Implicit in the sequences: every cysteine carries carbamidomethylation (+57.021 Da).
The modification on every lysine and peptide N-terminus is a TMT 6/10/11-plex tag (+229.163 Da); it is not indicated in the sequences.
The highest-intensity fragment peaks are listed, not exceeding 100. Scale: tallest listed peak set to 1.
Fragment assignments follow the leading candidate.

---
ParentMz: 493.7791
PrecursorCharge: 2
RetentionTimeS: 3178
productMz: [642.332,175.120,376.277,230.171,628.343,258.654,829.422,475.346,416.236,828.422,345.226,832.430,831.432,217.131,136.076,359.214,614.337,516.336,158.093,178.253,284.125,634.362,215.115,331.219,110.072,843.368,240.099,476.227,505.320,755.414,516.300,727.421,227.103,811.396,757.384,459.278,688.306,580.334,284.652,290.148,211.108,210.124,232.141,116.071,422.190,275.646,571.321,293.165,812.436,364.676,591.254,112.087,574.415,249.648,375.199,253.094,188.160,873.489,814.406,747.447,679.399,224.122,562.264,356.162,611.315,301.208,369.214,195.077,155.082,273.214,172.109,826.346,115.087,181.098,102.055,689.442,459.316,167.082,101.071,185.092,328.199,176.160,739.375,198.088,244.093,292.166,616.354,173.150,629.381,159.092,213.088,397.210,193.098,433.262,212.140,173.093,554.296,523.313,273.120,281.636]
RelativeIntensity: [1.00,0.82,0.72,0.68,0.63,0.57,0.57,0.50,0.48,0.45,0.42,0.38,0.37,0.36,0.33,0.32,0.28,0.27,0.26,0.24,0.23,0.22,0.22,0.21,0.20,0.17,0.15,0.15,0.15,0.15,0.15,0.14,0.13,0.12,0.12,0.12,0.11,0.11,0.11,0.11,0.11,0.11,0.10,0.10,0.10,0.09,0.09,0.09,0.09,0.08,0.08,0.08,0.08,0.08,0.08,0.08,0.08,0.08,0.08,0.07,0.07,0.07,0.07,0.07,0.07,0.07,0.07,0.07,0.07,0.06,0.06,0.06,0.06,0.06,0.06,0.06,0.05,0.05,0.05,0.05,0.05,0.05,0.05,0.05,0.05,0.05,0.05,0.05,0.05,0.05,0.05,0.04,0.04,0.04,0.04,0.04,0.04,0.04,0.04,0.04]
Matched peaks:
* 175.120 = y1+ +R
* 232.141 = y2+ +G
* 345.226 = y3+ +I
* 571.321 = y5+ +PE
* 628.343 = y6+ +G
* 359.214 = b1+ +E
* 416.236 = b2+ +G
* 642.332 = b4+ +PE
* 755.414 = b5+ +I
* 812.436 = b6+ +G
* 158.093 = y1-NH3+
* 215.115 = y2-NH3+
* 328.199 = y3-NH3+
* 554.296 = y5-NH3+
* 611.315 = y6-NH3+
* 331.219 = a1+
* 614.337 = a4+
* 727.421 = a5+
* 284.125 = internal GPE
* 397.210 = internal GPEI
* 102.055 = immonium E
* 112.087 = immonium R-NH3
* 230.171 = cleaved tag
Best match: EGPEIGR
Certainty: confident
PTMs: only the fixed ones | Elemental formula: C39[13C]4H72N11[15N]O14 | Calculated monoisotopic mass: 985.5395 Da | Share of listed intensity explained: 39% | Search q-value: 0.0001 | Taxon: Desulfitobacterium hafniense | Neutral mass: 985.544 Da | Order not fixed by the main ion series: P3-E4

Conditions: The sample under study is from Desulfitobacterium hafniense DCB-2. Sample details: strain: DCB-2; material: cells; extract: OFF-Gel peptide fraction; fraction: 01. The digesting enzyme was trypsin. Instrument: Orbitrap Fusion Lumos (fragmentation by HCD).